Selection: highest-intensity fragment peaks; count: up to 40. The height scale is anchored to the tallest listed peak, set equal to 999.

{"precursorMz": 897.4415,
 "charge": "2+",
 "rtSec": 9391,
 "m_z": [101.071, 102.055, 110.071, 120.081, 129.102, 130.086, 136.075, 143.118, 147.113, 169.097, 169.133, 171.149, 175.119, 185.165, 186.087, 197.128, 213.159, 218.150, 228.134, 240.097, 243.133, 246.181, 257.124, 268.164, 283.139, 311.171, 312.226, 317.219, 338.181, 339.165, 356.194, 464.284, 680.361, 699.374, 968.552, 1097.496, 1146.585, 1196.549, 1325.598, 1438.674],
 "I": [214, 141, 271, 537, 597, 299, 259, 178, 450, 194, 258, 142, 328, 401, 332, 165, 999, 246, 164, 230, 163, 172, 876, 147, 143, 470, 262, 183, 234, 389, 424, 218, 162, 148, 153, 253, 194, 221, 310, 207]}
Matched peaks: 147.113 = y1, 218.150 = y2, 317.219 = y3, 464.284 = y4, 680.361 = y6, 1097.496 = y9, 1196.549 = y10, 1325.598 = y11, 1438.674 = y12, 186.087 = b2, 257.124 = b3, 356.194 = b4, 129.102 = y1-H2O, 130.086 = y1-NH3, 240.097 = b3-NH3, 338.181 = b4-H2O, 339.165 = b4-NH3, 101.071 = a1, 185.165 = int VI-CO, 213.159 = int VI, 228.134 = int GAV, 243.133 = int IE, 102.055 = imm E, 120.081 = imm F
Potential peptides: {"QGAVIEVNC[Propionamide]ETDFVAK": 0.70}

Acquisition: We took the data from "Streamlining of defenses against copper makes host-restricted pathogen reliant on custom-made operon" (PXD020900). The sample analysed here came from Bordetella bronchiseptica. The sample: material: cells; medium: Stainer-Scholte medium. Protein digestion was performed with trypsin. Data acquired on Q Exactive.